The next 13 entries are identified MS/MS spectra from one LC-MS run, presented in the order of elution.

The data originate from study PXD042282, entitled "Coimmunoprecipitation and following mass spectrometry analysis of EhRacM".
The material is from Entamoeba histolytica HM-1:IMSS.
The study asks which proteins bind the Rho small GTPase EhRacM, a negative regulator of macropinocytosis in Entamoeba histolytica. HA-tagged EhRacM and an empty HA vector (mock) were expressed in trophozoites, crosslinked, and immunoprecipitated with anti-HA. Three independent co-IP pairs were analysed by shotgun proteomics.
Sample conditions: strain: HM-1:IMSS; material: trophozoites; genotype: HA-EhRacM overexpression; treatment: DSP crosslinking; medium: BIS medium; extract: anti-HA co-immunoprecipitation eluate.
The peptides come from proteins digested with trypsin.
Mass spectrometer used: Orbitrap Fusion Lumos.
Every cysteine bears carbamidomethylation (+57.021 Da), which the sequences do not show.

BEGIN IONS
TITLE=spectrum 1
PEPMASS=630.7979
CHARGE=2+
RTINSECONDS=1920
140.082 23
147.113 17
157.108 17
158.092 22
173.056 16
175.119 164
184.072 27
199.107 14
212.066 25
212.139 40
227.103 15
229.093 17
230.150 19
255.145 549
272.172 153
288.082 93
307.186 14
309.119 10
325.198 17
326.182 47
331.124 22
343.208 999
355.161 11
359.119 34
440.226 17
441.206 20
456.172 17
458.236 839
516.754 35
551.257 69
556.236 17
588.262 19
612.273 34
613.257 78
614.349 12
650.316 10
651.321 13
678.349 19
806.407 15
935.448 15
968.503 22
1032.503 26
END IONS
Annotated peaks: {"147.113": "y1+ +K", "678.349": "y6+", "806.407": "y7+ +Q", "935.448": "y8+ +E", "1032.503": "y9+ +P", "516.754": "y9++", "229.093": "b2+ +NN", "614.349": "y6-CH4SO+", "968.503": "y9-CH4SO+", "212.066": "b2-NH3+", "309.119": "b3-NH3+"}
Match: NNPEQAEAM[Oxidation]IK (prob. 0.90)
Mass error: -0.3 ppm; Precursor neutral mass: 1259.581 Da

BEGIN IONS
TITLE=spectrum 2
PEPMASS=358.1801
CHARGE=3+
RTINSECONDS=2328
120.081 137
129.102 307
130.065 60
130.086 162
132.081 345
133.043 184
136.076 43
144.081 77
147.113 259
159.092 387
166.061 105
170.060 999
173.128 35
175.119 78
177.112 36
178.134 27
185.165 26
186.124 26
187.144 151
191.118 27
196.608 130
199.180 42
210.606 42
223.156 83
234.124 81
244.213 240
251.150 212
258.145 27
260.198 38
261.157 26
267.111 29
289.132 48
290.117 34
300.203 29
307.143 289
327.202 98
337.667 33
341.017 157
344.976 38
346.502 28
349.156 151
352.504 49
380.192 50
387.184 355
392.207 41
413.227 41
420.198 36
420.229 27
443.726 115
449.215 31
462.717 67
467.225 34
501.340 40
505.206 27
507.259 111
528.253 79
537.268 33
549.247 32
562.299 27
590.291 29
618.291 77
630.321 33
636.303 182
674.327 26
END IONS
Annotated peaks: {"147.113": "y1+ +K", "307.143": "y2+ +C", "420.229": "y3+ +I", "507.259": "y4+ +S", "636.303": "y5+ +E", "387.184": "y6++ +H", "443.726": "y7++ +L", "129.102": "y1-H2O+", "130.086": "y1-NH3+", "289.132": "y2-H2O+", "290.117": "y2-NH3+", "618.291": "y5-H2O+", "352.504": "precursor-NH3+++", "380.192": "internal LHE", "467.225": "internal LHES", "133.043": "imm C(cam)", "159.092": "imm W"}
Match: WLHESICK (prob. 0.99)
Mass error: +1.2 ppm; Precursor neutral mass: 1071.518 Da

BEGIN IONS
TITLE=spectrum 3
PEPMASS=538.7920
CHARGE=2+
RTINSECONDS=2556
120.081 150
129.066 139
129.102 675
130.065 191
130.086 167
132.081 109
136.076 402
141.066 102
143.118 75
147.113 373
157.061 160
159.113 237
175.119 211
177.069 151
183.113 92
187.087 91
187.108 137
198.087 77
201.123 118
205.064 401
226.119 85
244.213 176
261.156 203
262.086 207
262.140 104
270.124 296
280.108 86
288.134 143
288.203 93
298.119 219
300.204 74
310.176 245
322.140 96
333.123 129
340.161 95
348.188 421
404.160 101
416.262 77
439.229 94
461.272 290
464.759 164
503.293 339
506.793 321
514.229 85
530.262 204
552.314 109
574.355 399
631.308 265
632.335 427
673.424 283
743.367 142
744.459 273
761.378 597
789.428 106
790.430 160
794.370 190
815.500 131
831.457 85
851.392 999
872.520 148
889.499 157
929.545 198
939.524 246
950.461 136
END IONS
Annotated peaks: {"147.113": "y1+ +K", "261.156": "y2+ +N", "348.188": "y3+ +S", "461.272": "y4+ +L", "574.355": "y5+ +L", "673.424": "y6+ +V", "744.459": "y7+ +A", "815.500": "y8+ +A", "872.520": "y9+ +G", "929.545": "y10+ +G", "205.064": "b2+ +M[Oxidation]G", "262.086": "b3+ +G", "333.123": "b4+ +A", "404.160": "b5+ +A", "129.102": "y1-H2O+", "130.086": "y1-NH3+", "141.066": "b2-CH4SO+", "198.087": "b3-CH4SO+", "340.161": "b5-CH4SO+", "439.229": "b6-CH4SO+", "552.314": "b7-CH4SO+", "177.069": "a2+", "506.793": "precursor-CH4SO++"}
Match: M[Oxidation]GGAAVLLSNK (prob. 0.99)
Mass error: -0.1 ppm; Precursor neutral mass: 1075.569 Da
Likely co-fragmented peptide: GAVGYTGYYK (2+, m/z 539.76): b2+ 129.066, y2+ 310.176, y4+ 530.262, y5+ 631.308, y6+ 794.370, y7+ 851.392, y8+ 950.461

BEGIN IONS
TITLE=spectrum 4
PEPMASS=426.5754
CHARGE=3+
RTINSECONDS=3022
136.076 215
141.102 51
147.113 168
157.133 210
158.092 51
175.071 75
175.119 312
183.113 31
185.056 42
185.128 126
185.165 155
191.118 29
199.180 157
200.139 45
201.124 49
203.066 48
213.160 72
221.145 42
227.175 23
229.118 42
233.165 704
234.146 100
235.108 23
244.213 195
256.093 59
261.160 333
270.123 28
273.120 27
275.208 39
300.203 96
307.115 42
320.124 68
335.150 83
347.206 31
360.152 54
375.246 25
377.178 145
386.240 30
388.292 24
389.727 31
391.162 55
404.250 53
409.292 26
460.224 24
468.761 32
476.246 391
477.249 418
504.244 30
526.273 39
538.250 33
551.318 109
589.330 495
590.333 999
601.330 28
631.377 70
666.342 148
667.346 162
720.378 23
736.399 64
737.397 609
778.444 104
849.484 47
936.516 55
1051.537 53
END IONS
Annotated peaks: {"147.113": "y1+ +K", "275.208": "y2+ +K", "388.292": "y3+ +L", "631.377": "y5+ +NE", "778.444": "y6+ +F", "389.727": "y6++", "849.484": "y7+ +A", "936.516": "y8+ +S", "468.761": "y8++", "1051.537": "y9+ +D", "526.273": "y9++", "227.175": "b2+ +II", "199.180": "a2+"}
Match: IIDSAFNELKK (prob. 0.90)
Mass error: +1.3 ppm; Precursor neutral mass: 1276.704 Da
Likely co-fragmented peptide: IFIVSDR (2+, m/z 425.25): y1+ 175.119, b2+ 261.160, y3+ 377.178, y4+ 476.246, y5+ 589.330, y6+ 736.399

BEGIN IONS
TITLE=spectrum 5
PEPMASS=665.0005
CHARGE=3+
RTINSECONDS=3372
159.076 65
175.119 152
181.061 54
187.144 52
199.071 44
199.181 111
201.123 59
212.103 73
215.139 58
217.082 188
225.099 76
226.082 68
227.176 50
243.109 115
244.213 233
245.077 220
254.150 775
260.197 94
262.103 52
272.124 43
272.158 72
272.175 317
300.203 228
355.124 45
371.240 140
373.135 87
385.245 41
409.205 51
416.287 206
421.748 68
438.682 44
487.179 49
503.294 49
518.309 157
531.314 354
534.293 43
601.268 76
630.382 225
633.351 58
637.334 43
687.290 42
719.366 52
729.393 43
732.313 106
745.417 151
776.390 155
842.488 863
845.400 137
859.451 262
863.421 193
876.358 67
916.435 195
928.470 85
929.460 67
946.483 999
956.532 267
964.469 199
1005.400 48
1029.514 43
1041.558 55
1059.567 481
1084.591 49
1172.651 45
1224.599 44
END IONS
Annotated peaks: {"175.119": "y1+ +R", "503.294": "y4+ +NIT", "719.366": "y6+ +SE", "776.390": "y7+ +G", "863.421": "y8+ +S", "964.469": "y9+ +T", "732.313": "b6+", "845.400": "b7+ +I", "916.435": "b8+ +A", "1029.514": "b9+ +I", "371.240": "y3-H2O+"}
Match: M[Oxidation]NHLGYIAITSGSENITR (prob. 0.90)
Mass error: +3.1 ppm; Precursor neutral mass: 1991.980 Da
Likely co-fragmented peptide: DEQNPNLFVPR (2+, m/z 664.83): b2+ 245.077, b3+ 373.135, b4+ 487.179, y4+ 518.309, y7+ 842.488, y8+ 956.532, y9+ 1084.591

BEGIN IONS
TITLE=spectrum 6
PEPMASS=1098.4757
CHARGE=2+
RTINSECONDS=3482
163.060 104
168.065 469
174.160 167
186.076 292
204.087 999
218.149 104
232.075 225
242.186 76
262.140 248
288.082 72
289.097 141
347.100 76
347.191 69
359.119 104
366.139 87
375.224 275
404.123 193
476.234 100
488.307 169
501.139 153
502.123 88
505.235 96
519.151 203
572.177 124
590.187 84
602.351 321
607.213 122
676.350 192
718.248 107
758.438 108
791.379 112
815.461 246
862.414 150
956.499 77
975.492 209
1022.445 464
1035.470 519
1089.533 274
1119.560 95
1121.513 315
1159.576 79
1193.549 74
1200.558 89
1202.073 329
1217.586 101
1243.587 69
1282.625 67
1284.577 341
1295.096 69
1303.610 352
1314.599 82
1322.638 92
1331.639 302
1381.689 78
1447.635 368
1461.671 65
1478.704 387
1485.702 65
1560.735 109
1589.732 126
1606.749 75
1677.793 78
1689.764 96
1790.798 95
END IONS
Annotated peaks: {"262.140": "y2+ +DK", "375.224": "y3+ +L", "488.307": "y4+ +L", "602.351": "y5+ +N", "758.438": "y7+ +GV", "815.461": "y8+ +G", "975.492": "y9+ +C", "1089.533": "y10+ +N", "1217.586": "y11+ +Q", "1331.639": "y12+ +N", "1478.704": "y13+ +F", "1606.749": "y14+ +Q", "1677.793": "y15+ +A", "232.075": "b2+ +CA", "289.097": "b3+ +G", "404.123": "b4+ +D", "519.151": "b5+ +D", "590.187": "b6+ +A", "718.248": "b7+ +Q", "1200.558": "y11-NH3+", "1314.599": "y12-NH3+", "1461.671": "y13-NH3+", "1589.732": "y14-NH3+", "501.139": "b5-H2O+", "572.177": "b6-H2O+", "288.082": "internal GDD", "359.119": "internal AGDD"}
Match: CAGDDAQFNQNCGGVNLLDK (prob. 0.99)
Mass error: -0.1 ppm; Precursor neutral mass: 2194.937 Da

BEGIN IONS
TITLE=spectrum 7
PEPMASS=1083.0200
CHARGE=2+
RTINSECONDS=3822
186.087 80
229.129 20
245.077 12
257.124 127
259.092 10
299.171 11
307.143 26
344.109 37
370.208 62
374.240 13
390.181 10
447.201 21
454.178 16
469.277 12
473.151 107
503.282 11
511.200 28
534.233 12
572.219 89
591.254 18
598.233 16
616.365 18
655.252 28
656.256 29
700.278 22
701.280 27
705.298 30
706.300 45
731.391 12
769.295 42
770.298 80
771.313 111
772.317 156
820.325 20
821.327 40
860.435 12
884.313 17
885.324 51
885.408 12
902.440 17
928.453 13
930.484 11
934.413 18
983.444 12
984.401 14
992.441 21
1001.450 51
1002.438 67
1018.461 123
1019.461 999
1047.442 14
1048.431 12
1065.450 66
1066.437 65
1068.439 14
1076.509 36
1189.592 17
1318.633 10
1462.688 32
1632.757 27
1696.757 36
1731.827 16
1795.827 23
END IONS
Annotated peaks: {"374.240": "y3+ +NIK", "503.282": "y4+ +E", "616.365": "y5+ +L", "731.391": "y6+ +D", "860.435": "y7+ +E", "1076.509": "y9+ +SE", "1189.592": "y10+ +I", "1318.633": "y11+ +E", "1462.688": "y13+ +GS", "1696.757": "y15+ +SM[Oxidation]", "1795.827": "y16+ +V", "186.087": "b2+ +NA", "257.124": "b3+ +A", "370.208": "b4+ +I", "469.277": "b5+ +V", "1632.757": "y15-CH4SO+", "1731.827": "y16-CH4SO+", "229.129": "a3+"}
Match: NAAIVSM[Oxidation]GSEISEEDLENIK (prob. 0.99)
Mass error: +2.3 ppm; Precursor neutral mass: 2164.025 Da

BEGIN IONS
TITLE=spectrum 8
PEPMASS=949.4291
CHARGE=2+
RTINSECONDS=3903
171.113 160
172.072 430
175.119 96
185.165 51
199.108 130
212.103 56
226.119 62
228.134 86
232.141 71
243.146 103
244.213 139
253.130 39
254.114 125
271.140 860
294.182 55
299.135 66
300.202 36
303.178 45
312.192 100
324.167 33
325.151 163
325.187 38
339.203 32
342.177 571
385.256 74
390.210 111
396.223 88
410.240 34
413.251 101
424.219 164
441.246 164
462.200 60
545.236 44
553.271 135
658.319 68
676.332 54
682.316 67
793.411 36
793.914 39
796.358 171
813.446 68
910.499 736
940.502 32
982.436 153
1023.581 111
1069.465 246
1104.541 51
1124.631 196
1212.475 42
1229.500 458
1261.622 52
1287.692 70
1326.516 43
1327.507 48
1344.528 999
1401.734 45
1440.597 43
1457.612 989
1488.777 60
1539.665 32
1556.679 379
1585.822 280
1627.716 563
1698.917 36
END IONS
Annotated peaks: {"175.119": "y1+ +R", "232.141": "y2+ +G", "303.178": "y3+ +A", "390.210": "y4+ +S", "553.271": "y5+ +Y", "682.316": "y6+ +E", "796.358": "y7+ +N", "982.436": "y8+ +W", "1069.465": "y9+ +S", "1229.500": "y10+ +C", "1344.528": "y11+ +D", "1457.612": "y12+ +I", "1556.679": "y13+ +V", "1627.716": "y14+ +A", "172.072": "b2+ +NG", "271.140": "b3+ +V", "342.177": "b4+ +A", "441.246": "b5+ +V", "1212.475": "y10-NH3+", "1326.516": "y11-H2O+", "1327.507": "y11-NH3+", "1440.597": "y12-NH3+", "1539.665": "y13-NH3+", "253.130": "b3-H2O+", "254.114": "b3-NH3+", "324.167": "b4-H2O+", "325.151": "b4-NH3+", "424.219": "b5-NH3+", "243.146": "a3+", "413.251": "a5+", "171.113": "internal VA", "228.134": "internal GVA"}
Match: NGVAVIDCSWNEYSAGR (prob. 0.99)
Mass error: +0.6 ppm; Precursor neutral mass: 1896.844 Da

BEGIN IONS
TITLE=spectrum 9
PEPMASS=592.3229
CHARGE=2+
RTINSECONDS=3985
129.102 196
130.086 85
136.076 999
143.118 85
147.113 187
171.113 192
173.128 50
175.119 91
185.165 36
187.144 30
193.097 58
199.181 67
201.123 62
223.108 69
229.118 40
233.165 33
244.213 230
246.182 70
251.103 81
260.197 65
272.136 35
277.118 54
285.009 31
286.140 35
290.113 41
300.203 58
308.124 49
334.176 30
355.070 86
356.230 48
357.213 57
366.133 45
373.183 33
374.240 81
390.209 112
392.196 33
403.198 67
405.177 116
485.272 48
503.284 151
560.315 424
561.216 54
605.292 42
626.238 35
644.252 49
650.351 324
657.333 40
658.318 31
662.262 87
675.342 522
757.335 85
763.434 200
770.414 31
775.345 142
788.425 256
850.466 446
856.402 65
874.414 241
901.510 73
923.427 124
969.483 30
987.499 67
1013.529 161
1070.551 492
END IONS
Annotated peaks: {"147.113": "y1+ +K", "246.182": "y2+ +V", "374.240": "y3+ +Q", "503.284": "y4+ +E", "650.351": "y5+ +F", "763.434": "y6+ +L", "850.466": "y7+ +S", "1013.529": "y8+ +Y", "1070.551": "y9+ +G", "171.113": "b2+ +IG", "334.176": "b3+ +Y", "129.102": "y1-H2O+", "130.086": "y1-NH3+", "356.230": "y3-H2O+", "357.213": "y3-NH3+", "485.272": "y4-H2O+", "403.198": "b4-H2O+", "143.118": "a2+", "173.128": "internal SL-CO", "201.123": "internal SL", "223.108": "internal YS-CO", "251.103": "internal YS", "277.118": "internal FE", "290.113": "internal GYS-H2O", "308.124": "internal GYS", "405.177": "internal FEQ", "136.076": "imm Y"}
Match: IGYSLFEQVK (prob. 0.99)
Mass error: +2.3 ppm; Precursor neutral mass: 1182.631 Da
Likely co-fragmented peptide: SDDDKTIVIIDGLTNR (3+, m/z 592.31): y1+ 175.119, y3+ 390.209, y5+ 560.315, b5+ 561.216, b6+ 662.262, y6+ 675.342, b7+ 775.345, y7+ 788.425, b8+ 874.414, y8+ 901.510, b9+ 987.499

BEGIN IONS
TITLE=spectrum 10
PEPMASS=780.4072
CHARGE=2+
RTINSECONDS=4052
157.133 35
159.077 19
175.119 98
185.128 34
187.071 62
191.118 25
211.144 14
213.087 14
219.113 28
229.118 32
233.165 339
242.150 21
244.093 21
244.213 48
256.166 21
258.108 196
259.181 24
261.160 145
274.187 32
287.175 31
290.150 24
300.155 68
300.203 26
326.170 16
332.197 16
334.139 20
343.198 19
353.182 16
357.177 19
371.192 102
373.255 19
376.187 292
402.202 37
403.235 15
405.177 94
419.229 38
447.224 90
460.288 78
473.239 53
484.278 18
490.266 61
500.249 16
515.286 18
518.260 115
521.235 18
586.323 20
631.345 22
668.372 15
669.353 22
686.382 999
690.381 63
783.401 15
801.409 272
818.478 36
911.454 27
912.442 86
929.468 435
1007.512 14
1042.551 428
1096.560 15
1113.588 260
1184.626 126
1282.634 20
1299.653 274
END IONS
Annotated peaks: {"175.119": "y1+ +R", "274.187": "y2+ +V", "373.255": "y3+ +V", "460.288": "y4+ +S", "686.382": "y6+ +PE", "801.409": "y7+ +D", "929.468": "y8+ +Q", "1042.551": "y9+ +L", "1113.588": "y10+ +A", "1184.626": "y11+ +A", "1299.653": "y12+ +D", "261.160": "b2+ +FL", "376.187": "b3+ +D", "447.224": "b4+ +A", "518.260": "b5+ +A", "631.345": "b6+ +L", "668.372": "y6-H2O+", "669.353": "y6-NH3+", "783.401": "y7-H2O+", "911.454": "y8-H2O+", "912.442": "y8-NH3+", "1096.560": "y10-NH3+", "1282.634": "y12-NH3+", "500.249": "b5-H2O+", "233.165": "a2+", "419.229": "a4+", "490.266": "a5+", "157.133": "internal AL-CO", "159.077": "internal DA-CO", "185.128": "internal AL", "187.071": "internal DA", "213.087": "internal DP", "229.118": "internal LD", "242.150": "internal LQ", "244.093": "internal QD", "256.166": "internal AAL", "258.108": "internal DAA", "300.155": "internal LDA", "357.177": "internal LQD", "371.192": "internal LDAA"}
Match: FLDAALQDPESVVR (prob. 0.99)
Mass error: +0.5 ppm; Precursor neutral mass: 1558.800 Da

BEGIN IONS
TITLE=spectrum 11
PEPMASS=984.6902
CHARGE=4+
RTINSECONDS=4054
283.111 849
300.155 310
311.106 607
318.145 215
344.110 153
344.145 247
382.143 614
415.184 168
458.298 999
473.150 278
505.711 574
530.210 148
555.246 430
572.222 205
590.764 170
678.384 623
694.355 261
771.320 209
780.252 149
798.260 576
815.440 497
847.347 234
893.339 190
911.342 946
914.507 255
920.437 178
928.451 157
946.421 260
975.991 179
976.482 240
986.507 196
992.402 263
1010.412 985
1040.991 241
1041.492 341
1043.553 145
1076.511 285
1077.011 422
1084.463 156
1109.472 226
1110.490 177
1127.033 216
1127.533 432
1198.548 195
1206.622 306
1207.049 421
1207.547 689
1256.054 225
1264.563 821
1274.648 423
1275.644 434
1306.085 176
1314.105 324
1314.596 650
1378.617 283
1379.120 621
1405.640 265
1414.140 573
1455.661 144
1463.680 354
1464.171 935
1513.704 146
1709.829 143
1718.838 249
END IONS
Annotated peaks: {"458.298": "y4+", "678.384": "y6+ +GY", "815.440": "y7+ +H", "914.507": "y8+ +V", "1043.553": "y9+ +E", "1206.622": "y10+ +Y", "1709.829": "y14+", "1040.991": "y17++ +NQE", "1076.511": "y18++ +A", "1127.033": "y19++ +T", "1207.049": "y20++ +C", "1264.563": "y21++ +D", "1314.105": "y22++ +V", "1378.617": "y23++ +E", "1414.140": "y24++ +A", "1463.680": "y25++ +V", "311.106": "b2+ +M[Oxidation]Y", "382.143": "b3+ +A", "798.260": "b7+", "911.342": "b8+ +L", "1010.412": "b9+ +V", "1109.472": "b10+ +V", "1256.054": "y21-NH3++", "318.145": "b3-CH4SO+", "780.252": "b7-H2O+", "847.347": "b8-CH4SO+", "893.339": "b8-H2O+", "946.421": "b9-CH4SO+", "992.402": "b9-H2O+", "283.111": "a2+", "300.155": "internal VAE", "344.145": "internal DDL", "415.184": "internal AEVD", "1041.492": "y17++ M+1", "1077.011": "y18++ M+1", "1127.533": "y19++ M+1", "1207.547": "y20++ M+1", "1314.596": "y22++ M+1", "1379.120": "y23++ M+1", "1464.171": "y25++ M+1"}
Match: M[Oxidation]YAGEDDLVVAEVDCTANQETCNKYEVHGYPTLK (prob. 0.99)
Mass error: -0.5 ppm; Precursor neutral mass: 3934.732 Da

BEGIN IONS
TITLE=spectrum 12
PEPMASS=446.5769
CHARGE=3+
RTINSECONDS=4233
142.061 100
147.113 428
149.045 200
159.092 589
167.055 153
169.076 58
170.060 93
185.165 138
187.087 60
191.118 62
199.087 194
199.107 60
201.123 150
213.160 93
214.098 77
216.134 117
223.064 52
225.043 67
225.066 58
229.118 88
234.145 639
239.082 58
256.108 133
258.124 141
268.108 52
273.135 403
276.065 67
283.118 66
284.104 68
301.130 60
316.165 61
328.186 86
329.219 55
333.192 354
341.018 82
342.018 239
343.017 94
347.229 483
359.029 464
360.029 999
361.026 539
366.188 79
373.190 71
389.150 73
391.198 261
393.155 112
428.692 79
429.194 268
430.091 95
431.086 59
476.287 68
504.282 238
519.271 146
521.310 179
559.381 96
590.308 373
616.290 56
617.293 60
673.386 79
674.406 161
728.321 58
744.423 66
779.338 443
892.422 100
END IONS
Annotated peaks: {"147.113": "y1+ +K", "234.145": "y2+ +S", "347.229": "y3+ +L", "559.381": "y5+ +LV", "674.406": "y6+ +D", "391.198": "b3+ +KFD", "504.282": "b4+ +L", "779.338": "b6+ +CD", "892.422": "b7+ +L", "216.134": "y2-H2O+", "329.219": "y3-H2O+", "373.190": "b3-H2O+", "476.287": "a4+", "328.186": "internal DLV", "389.150": "internal DLC"}
Match: KFDLCDLVLSK (prob. 0.99)
Mass error: +2.1 ppm; Precursor neutral mass: 1336.709 Da

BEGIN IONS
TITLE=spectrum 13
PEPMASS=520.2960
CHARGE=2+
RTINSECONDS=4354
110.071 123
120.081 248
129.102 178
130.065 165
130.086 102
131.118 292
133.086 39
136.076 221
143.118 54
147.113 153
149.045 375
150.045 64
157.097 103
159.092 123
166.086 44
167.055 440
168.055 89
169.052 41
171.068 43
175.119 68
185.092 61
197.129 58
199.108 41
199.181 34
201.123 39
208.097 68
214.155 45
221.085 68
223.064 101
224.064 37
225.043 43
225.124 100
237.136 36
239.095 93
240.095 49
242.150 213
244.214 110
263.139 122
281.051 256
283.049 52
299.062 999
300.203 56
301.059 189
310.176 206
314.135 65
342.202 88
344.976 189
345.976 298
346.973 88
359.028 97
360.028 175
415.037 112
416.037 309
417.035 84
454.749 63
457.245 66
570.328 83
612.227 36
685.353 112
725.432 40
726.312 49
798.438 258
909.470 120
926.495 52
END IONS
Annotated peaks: {"147.113": "y1+ +K", "310.176": "y2+ +Y", "457.245": "y3+ +F", "570.328": "y4+ +L", "685.353": "y5+ +D", "798.438": "y6+ +L", "926.495": "y7+ +Q", "242.150": "b2+ +LQ", "129.102": "y1-H2O+", "130.086": "y1-NH3+", "909.470": "y7-NH3+", "454.749": "y7-H2O++", "225.124": "b2-NH3+", "214.155": "a2+", "342.202": "internal LDL", "120.081": "imm F", "136.076": "imm Y"}
Match: LQLDLFYK (prob. 0.99)
Mass error: +2.4 ppm; Precursor neutral mass: 1038.577 Da